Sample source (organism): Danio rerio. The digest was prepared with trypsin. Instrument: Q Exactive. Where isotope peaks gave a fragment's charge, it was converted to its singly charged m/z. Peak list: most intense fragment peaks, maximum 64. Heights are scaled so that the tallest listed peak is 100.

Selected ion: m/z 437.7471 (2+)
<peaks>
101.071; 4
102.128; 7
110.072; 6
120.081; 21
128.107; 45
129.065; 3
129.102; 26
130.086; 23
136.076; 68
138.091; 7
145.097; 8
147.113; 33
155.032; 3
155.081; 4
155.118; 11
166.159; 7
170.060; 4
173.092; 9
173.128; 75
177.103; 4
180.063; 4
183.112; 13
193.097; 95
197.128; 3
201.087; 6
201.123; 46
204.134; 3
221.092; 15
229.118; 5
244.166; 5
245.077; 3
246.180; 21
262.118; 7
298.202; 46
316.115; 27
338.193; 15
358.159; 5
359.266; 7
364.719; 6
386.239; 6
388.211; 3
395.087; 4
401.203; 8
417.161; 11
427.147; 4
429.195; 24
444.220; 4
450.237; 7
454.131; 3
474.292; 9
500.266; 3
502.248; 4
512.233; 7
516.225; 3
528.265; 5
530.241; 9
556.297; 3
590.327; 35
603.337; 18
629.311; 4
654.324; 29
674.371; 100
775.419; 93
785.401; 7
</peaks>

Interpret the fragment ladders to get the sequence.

The precursor has m/z 437.7471 and charge 2+, which gives a neutral mass of 873.480 Da.

y-ion series, C-terminus onward, starting at 19.018 (water plus a proton):
y1 147.113: +128.095 = K
y2 246.180: +99.067 = V
y3 359.266: +113.086 = L/I
y4 474.292: +115.026 = D
y5 603.337: +129.045 = E
y6 674.371: +71.034 = A
y7 775.419: +101.048 = T
Subtracting the last y ion from MH+: 99.07 = V

Take a proton (1.007) as the start and read the b series from the N-terminus:
b2 201.123: +200.116 = a gap consistent with L/I + S, or T + V
b4 401.203: +200.080 = a gap consistent with A + E, or C + P
b5 516.225: +115.022 = D
b6 629.311: +113.086 = L/I
Step from the last b ion to MH+ less water: 227.17 = a gap consistent with K + V

Answer: the peptide is VTAEDLVK, with calculated mass 873.481 Da. The masses do not tell L from I, so that choice is not read from the ladders.

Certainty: secure, 99%
Fragment annotation: 129.102 [y1-H2O+]; 130.086 [y1-NH3+]; 145.097 [internal TA-CO]; 147.113 [y1+]; 155.081 [internal TA-H2O]; 173.092 [internal TA]; 173.128 [a2+]; 183.112 [b2-H2O+]; 201.087 [internal AE]; 201.123 [b2+]; 229.118 [internal DL]; 244.166 [a3+]; 245.077 [internal ED]; 246.180 [y2+]; 316.115 [internal AED]; 358.159 [internal EDL]; 359.266 [y3+]; 388.211 [y7++]; 401.203 [b4+]; 417.161 [internal TAED]; 429.195 [internal AEDL]; 474.292 [y4+]; 516.225 [b5+]; 603.337 [y5+]; 629.311 [b6+]; 674.371 [y6+]; 775.419 [y7+]